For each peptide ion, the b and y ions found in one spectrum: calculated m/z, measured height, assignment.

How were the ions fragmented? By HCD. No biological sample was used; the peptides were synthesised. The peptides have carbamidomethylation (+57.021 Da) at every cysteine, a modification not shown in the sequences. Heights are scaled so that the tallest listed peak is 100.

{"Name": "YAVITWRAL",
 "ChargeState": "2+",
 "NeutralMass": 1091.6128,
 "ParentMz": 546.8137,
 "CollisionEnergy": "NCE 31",
 "data": [[132.102, 8, "y_1"], [235.108, 82, "b_2"], [323.687, 2, "y_5^2"], [334.176, 27, "b_3"], [359.240, 4, "y_3"], [545.319, 22, "y_4"], [646.367, 100, "y_5"], [759.451, 94, "y_6"], [858.520, 70, "y_7"], [890.488, 2, "b_7"], [929.557, 19, "y_8"], [961.525, 3, "b_8"]]}

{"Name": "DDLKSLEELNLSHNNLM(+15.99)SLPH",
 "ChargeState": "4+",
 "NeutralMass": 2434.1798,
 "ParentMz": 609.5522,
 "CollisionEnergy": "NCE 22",
 "data": [[156.077, 12, "y_1"], [231.061, 13, "b_2"], [253.130, 19, "y_2"], [300.644, 6, "y_5^2"], [357.186, 15, "y_6^2"], [366.214, 3, "y_3"], [401.203, 8, "b_7^2"], [453.246, 26, "y_4"], [464.894, 10, "y_12^3"], [465.724, 22, "b_8^2"], [502.589, 15, "y_13^3"], [522.266, 6, "b_9^2"], [539.759, 6, "y_9^2"], [545.603, 4, "y_14^3"], [574.948, 10, "b_15^3"], [579.288, 14, "b_10^2"], [583.275, 51, "y_10^2"], [600.281, 55, "y_5"], [612.643, 9, "b_16^3"], [635.830, 10, "b_11^2"], [639.817, 35, "y_11^2"], [661.654, 8, "b_17^3"], [672.356, 12, "b_6"], [696.838, 100, "y_12^2"], [698.021, 5, "y_18^3"], [713.365, 5, "y_6"], [735.716, 24, "y_19^3"], [753.380, 23, "y_13^2"], [801.399, 12, "b_7"], [817.901, 14, "y_14^2"], [861.918, 56, "b_15^2"], [918.460, 18, "b_16^2"], [930.441, 45, "b_8"], [1043.526, 5, "b_9"]]}

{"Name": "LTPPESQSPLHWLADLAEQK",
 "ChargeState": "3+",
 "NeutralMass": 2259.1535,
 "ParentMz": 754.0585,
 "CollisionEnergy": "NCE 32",
 "data": [[147.113, 32, "y_1"], [215.139, 44, "b_2"], [275.171, 32, "y_2"], [404.214, 16, "y_3"], [475.251, 24, "y_4"], [537.285, 4, "y_9^2"], [588.335, 40, "y_5"], [605.814, 28, "y_10^2"], [703.362, 28, "y_6"], [710.883, 8, "y_12^2"], [754.399, 100, "y_13^2"], [774.399, 64, "y_7"], [818.428, 12, "y_14^2"], [861.944, 24, "y_15^2"], [887.483, 68, "y_8"], [974.992, 72, "y_17^2"], [1023.518, 64, "y_18^2"], [1057.531, 4, "b_19^2"], [1073.563, 56, "y_9"], [1210.621, 8, "y_10"], [1420.758, 12, "y_12"]]}

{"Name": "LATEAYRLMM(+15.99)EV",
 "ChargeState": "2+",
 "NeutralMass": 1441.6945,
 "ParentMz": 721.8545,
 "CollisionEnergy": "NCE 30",
 "data": [[118.086, 12, "y_1"], [185.128, 100, "b_2"], [247.129, 12, "y_2"], [286.176, 35, "b_3"], [394.164, 63, "y_3"], [415.219, 11, "b_4"], [525.205, 10, "y_4"], [794.390, 38, "y_6"], [805.420, 26, "b_7"], [918.504, 25, "b_8"], [957.453, 82, "y_7"], [1028.490, 96, "y_8"], [1049.545, 68, "b_9"], [1157.533, 52, "y_9"], [1196.580, 37, "b_10"], [1258.581, 65, "y_10"], [1329.618, 28, "y_11"]]}

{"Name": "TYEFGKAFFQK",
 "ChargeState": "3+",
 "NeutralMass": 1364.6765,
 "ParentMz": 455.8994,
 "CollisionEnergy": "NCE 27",
 "data": [[147.113, 47, "y_1"], [265.118, 58, "b_2"], [275.171, 11, "y_2"], [413.235, 11, "y_7^2"], [422.240, 22, "y_3"], [486.769, 75, "y_8^2"], [551.290, 100, "y_9^2"], [569.308, 25, "y_4"], [632.822, 94, "y_10^2"], [640.345, 50, "y_5"], [768.440, 11, "y_6"], [825.462, 47, "y_7"], [972.530, 14, "y_8"]]}

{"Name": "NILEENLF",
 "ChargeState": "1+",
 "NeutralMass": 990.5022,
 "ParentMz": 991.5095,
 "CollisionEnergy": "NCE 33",
 "data": [[228.134, 100, "b_2"], [341.218, 65, "b_3"], [470.261, 33, "b_4"], [599.304, 49, "b_5"], [713.346, 18, "b_6"], [826.430, 12, "b_7"]]}

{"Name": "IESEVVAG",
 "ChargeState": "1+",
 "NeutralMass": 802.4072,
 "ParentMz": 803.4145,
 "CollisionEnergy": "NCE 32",
 "data": [[243.134, 100, "b_2"], [246.145, 10, "y_3"], [330.166, 44, "b_3"], [459.209, 90, "b_4"], [558.277, 68, "b_5"], [657.345, 15, "b_6"]]}

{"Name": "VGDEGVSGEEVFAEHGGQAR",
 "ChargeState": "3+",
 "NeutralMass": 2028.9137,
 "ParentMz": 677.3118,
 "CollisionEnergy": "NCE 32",
 "data": [[157.097, 14, "b_2"], [175.119, 7, "y_1"], [246.156, 3, "y_2"], [272.124, 33, "b_3"], [313.162, 8, "y_6^2"], [377.683, 1, "y_7^2"], [401.167, 11, "b_4"], [431.236, 7, "y_4"], [458.188, 13, "b_5"], [486.736, 16, "y_9^2"], [488.258, 32, "y_5"], [536.270, 10, "y_10^2"], [557.257, 3, "b_6"], [600.791, 12, "y_11^2"], [625.316, 38, "y_6"], [665.313, 9, "y_12^2"], [693.823, 32, "y_13^2"], [737.339, 100, "y_14^2"], [754.359, 24, "y_7"], [786.874, 14, "y_15^2"], [815.384, 34, "y_16^2"], [825.396, 37, "y_8"], [879.906, 9, "y_17^2"], [937.419, 4, "y_18^2"], [959.395, 2, "b_10"], [965.930, 18, "y_19^2"], [972.465, 51, "y_9"], [1058.464, 2, "b_11"], [1071.533, 15, "y_10"], [1200.576, 7, "y_11"], [1386.640, 5, "y_13"], [1473.672, 6, "y_14"]]}

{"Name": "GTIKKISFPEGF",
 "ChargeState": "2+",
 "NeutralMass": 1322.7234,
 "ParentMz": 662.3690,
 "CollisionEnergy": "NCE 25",
 "data": [[159.076, 5, "b_2"], [166.086, 10, "y_1"], [223.108, 13, "y_2"], [352.150, 2, "y_3"], [400.255, 2, "b_4"], [438.271, 1, "b_8^2"], [449.203, 100, "y_4"], [486.797, 7, "b_9^2"], [526.792, 8, "y_9^2"], [528.350, 10, "b_5"], [551.319, 54, "b_10^2"], [579.830, 26, "b_11^2"], [583.334, 13, "y_10^2"], [596.271, 20, "y_5"], [633.858, 3, "y_11^2"], [641.434, 21, "b_6"], [683.304, 7, "y_6"], [728.466, 14, "b_7"], [796.388, 2, "y_7"], [875.535, 61, "b_8"], [924.483, 18, "y_8"], [972.588, 2, "b_9"], [1052.578, 16, "y_9"], [1101.630, 8, "b_10"], [1158.652, 2, "b_11"], [1165.662, 4, "y_10"]]}